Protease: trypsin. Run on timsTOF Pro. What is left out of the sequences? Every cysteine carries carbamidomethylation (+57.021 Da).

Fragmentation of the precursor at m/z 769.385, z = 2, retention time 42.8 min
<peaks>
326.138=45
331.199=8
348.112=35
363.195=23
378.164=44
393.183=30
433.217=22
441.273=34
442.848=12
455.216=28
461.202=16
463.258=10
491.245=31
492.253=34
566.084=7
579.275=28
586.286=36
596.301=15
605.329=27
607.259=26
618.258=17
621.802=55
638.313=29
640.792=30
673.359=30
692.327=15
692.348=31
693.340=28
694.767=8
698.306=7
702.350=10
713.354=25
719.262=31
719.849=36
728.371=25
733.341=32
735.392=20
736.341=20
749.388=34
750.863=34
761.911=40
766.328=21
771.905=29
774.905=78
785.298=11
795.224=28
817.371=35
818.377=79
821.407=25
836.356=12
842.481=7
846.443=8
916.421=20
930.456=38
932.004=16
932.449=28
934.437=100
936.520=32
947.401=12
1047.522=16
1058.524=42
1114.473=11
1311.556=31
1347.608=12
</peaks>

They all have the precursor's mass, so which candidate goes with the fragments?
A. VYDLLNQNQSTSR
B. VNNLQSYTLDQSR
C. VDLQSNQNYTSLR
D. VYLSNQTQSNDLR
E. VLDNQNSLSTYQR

Candidate A: VYDLLNQNQSTSR.

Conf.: 99%
Annotated peaks:
y3+: 363.195
b3+: 378.164
b4+: 491.245
y11++: 638.313
y6+: 692.327
y12++: 719.849
b7+: 846.443
y8-H2O+: 916.421
y8+: 934.437
y9+: 1047.522